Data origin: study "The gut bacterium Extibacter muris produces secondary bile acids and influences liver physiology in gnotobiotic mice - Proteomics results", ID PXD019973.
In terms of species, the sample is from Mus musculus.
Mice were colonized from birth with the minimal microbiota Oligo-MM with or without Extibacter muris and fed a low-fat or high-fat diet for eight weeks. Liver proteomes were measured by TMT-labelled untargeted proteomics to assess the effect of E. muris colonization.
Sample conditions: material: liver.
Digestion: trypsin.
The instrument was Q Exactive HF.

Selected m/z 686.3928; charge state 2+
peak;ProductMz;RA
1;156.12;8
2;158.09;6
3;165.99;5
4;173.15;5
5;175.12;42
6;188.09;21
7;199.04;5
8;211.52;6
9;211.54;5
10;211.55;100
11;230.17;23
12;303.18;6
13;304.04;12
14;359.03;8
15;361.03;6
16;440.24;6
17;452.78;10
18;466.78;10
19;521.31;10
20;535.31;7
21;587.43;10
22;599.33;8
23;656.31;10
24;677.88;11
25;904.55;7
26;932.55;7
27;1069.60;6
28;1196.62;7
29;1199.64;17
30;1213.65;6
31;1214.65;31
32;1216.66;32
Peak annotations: y1-NH3 at 158.09, y1 at 175.12, intact tag at 230.17, y2 at 303.18, y3 at 440.24, b4²⁺ at 466.78, b5²⁺ at 535.31, b1 at 587.43, b6²⁺ at 599.33, y5 at 656.31, prec-NH3²⁺ at 677.88, a4 at 904.55, b4 at 932.55, b5 at 1069.60
Peptide call: (tmt)-K(tmt)ESEHQR - secure
Theoretical neutral mass: 1370.7672 Da
Precursor mass error: +2.8 ppm
Cleavages seen: 5 of 6
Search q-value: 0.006
Source protein: MICOS complex subunit Mic19 (Chchd3, Q9CRB9)
Residues: 77-83
Taxon: Mus musculus
Order not shown by the fragments: S3-E4